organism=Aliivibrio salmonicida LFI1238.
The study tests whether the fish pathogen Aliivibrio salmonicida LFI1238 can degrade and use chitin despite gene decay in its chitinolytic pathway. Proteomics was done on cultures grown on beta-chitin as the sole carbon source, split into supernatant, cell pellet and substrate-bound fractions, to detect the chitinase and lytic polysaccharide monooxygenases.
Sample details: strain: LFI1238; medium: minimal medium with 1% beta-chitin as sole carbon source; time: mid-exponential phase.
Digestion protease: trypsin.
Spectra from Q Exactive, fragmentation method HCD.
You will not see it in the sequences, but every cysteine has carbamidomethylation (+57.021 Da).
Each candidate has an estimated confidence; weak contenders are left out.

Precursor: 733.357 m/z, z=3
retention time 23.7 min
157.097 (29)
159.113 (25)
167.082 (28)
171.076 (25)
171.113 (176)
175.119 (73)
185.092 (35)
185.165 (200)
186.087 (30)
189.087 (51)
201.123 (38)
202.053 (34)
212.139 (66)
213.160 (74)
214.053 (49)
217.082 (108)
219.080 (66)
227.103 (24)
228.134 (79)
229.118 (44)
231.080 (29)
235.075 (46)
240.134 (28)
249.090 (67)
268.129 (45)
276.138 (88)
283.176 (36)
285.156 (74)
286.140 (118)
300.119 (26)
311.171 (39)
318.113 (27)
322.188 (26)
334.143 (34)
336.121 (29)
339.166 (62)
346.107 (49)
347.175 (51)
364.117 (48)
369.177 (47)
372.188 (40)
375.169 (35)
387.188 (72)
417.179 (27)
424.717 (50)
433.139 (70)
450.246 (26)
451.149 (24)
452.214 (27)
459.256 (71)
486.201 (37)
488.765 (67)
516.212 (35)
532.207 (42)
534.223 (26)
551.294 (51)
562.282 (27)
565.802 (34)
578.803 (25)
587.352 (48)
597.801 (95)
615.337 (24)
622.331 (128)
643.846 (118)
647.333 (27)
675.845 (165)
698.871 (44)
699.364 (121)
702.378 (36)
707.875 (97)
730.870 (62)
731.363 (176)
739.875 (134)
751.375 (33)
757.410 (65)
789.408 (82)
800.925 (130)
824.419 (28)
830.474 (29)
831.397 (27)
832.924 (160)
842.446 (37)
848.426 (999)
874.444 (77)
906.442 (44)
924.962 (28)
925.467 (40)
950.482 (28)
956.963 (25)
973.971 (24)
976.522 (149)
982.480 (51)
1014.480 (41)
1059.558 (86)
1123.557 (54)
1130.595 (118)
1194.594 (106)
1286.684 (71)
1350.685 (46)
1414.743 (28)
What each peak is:
  175.119 y1+
  322.188 y2+
  450.246 y3+
  551.294 y4+
  622.331 y5+
  751.375 y6+
  848.426 y7+
  424.717 y7++
  976.522 y8+
  488.765 y8++
  1123.557 y9+
  562.282 y9++
  1194.594 y10+
  597.801 y10++
  647.333 y11++
  1350.685 y12+
  675.845 y12++
  739.875 y13++
  789.408 y14++
  832.924 y15++
  906.442 y16++
  956.963 y17++
  1014.480 y18++
  171.113 b2+
  286.140 b3+
  387.188 b4+
  534.223 b5+
  831.397 y7-NH3+
  1059.558 y9-CH4SO+
  1130.595 y10-CH4SO+
  565.802 y10-CH4SO++
  615.337 y11-CH4SO++
  1286.684 y12-CH4SO+
  643.846 y12-CH4SO++
  1414.743 y13-CH4SO+
  707.875 y13-CH4SO++
  730.870 y13-H2O++
  731.363 y13-NH3++
  757.410 y14-CH4SO++
  800.925 y15-CH4SO++
  824.419 y15-NH3++
  874.444 y16-CH4SO++
  924.962 y17-CH4SO++
  982.480 y18-CH4SO++
  268.129 b3-H2O+
  369.177 b4-H2O+
  516.212 b5-H2O+
  157.097 internal-GV
  186.087 internal-QG
  189.087 internal-DT-CO
  201.123 internal-LD-CO
  217.082 internal-DT
  219.080 internal-AM(+15.99)
  227.103 internal-PE
  228.134 internal-VQ
  229.118 internal-LD
  231.080 internal-TM(+15.99)-H2O
  235.075 internal-M(+15.99)S
  249.090 internal-TM(+15.99)
  276.138 internal-M(+15.99)K
  285.156 internal-VQG
  318.113 internal-TM(+15.99)S-H2O
  334.143 internal-M(+15.99)SV
  336.121 internal-TM(+15.99)S
  346.107 internal-DTM(+15.99)-H2O
  347.175 internal-AM(+15.99)K
  364.117 internal-DTM(+15.99)
  372.188 internal-SVQG
  375.169 internal-GVAM(+15.99)
  451.149 internal-DTM(+15.99)S
  925.467 y17-CH4SO++ iso1
Matches:
1. GLDTM(+15.99)SVQGVAM(+15.99)KPEATQFR (99%)
Share of listed intensity explained: 80%; Cleavages seen: 18 of 19; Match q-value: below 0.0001; Organism: Aliivibrio salmonicida; Stretches of unproven order: G1-L2